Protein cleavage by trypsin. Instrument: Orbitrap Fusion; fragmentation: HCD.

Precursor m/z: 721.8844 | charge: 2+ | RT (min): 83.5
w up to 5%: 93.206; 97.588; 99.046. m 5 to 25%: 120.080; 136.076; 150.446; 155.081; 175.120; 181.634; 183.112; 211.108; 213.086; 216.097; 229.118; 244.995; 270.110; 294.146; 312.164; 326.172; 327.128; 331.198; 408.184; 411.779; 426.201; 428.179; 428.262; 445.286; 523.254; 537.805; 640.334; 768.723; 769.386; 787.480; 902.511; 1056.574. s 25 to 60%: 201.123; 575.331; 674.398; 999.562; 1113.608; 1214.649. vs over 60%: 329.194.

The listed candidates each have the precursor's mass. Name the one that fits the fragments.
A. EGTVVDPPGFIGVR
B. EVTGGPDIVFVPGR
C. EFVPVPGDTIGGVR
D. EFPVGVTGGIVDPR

B. Series b and y, matched ions: 2 for A, 12 for B, 1 for C and 2 for D.

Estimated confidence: 99%
Fragment assignments:
mz,ion
120.080,Imm-F
155.081,GP internal
175.120,y1
201.123,a2
211.108,b2-H2O
213.086,PD internal
216.097,TGG internal
229.118,b2
270.110,GPD internal
312.164,y3-NH3
326.172,PDI internal
327.128,GGPD internal
329.194,y3
426.201,b5-H2O
428.262,y4
523.254,b6-H2O
575.331,y5
674.398,y6
787.480,y7
902.511,y8
999.562,y9
1056.574,y10
1113.608,y11
1214.649,y12